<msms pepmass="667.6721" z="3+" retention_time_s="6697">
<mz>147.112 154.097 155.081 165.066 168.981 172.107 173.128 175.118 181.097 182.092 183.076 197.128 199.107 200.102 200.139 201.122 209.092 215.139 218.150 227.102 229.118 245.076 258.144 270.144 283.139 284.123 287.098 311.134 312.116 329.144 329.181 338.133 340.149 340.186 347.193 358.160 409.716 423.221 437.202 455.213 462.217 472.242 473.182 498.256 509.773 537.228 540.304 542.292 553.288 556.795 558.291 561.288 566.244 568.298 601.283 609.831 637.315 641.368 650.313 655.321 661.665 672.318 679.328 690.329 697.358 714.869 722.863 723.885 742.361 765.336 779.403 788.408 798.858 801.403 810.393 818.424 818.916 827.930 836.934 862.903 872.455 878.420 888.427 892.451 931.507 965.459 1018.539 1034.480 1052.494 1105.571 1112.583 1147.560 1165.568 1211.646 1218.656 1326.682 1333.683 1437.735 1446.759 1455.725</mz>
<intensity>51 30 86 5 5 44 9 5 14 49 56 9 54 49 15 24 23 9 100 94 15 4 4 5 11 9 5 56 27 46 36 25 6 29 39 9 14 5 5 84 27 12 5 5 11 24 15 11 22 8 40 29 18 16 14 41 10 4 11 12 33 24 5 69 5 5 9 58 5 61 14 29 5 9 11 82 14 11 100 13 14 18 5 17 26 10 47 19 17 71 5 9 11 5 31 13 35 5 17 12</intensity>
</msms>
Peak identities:
- 147.112: y1+ +K
- 218.150: y2+ +A
- 347.193: y3+ +E
- 462.217: y4+ +D
- 561.288: y5+ +V
- 690.329: y6+ +E
- 818.424: y7+ +K
- 409.716: y7++
- 931.507: y8+ +I
- 1018.539: y9+ +S
- 509.773: y9++
- 1105.571: y10+ +S
- 553.288: y10++
- 1218.656: y11+ +L
- 609.831: y11++
- 1333.683: y12+ +D
- 1446.759: y13+ +L
- 723.885: y13++
- 788.408: y14++ +E
- 836.934: y15++ +P
- 558.291: y15+++
- 200.102: b2+ +QA
- 329.144: b3+ +E
- 200.139: y2-H2O+
- 201.122: y2-NH3+
- 329.181: y3-H2O+
- 672.318: y6-H2O+
- 801.403: y7-NH3+
- 779.403: y14-H2O++
- 827.930: y15-H2O++
- 182.092: b2-H2O+
- 183.076: b2-NH3+
- 311.134: b3-H2O+
- 312.116: b3-NH3+
- 537.228: b5-H2O+
- 650.313: b6-H2O+
- 765.336: b7-H2O+
- 878.420: b8-H2O+
- 965.459: b9-H2O+
- 1052.494: b10-H2O+
- 1165.568: b11-H2O+
- 172.107: a2+
- 661.665: parent-H2O+++
- 199.107: int. EP-CO
- 209.092: int. EP-H2O
- 227.102: int. EP
- 229.118: int. LD
- 245.076: int. DE
- 258.144: int. KE
- 340.149: int. ELD-H2O
- 340.186: int. PEL
- 358.160: int. ELD
- 455.213: int. PELD
- 472.242: int. KEVD
- 568.298: int. PELDL
Peptide: QAEPELDLSSIKEVDEAK
Estimated probability: 99%
Alternatives: none found
Modifications: none
Calculated monoisotopic mass: 1999.9950 Da
Share of listed intensity explained: 79%
Neutral mass: 1999.994 Da

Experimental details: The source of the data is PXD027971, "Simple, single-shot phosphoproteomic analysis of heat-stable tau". The study's record names Macaca mulatta and Rattus norvegicus. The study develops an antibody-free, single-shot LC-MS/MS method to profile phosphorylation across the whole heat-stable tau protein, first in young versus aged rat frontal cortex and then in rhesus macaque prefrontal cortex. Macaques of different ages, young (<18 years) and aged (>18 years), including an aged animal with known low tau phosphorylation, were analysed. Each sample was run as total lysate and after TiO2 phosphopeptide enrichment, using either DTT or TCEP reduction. Conditions of this sample: material: dorsolateral prefrontal cortex; time: 28.6 years of age; age group: aged; extract: heat-stable fraction, total lysate (unenriched). The proteins underwent trypsin digestion. Measured on Q Exactive.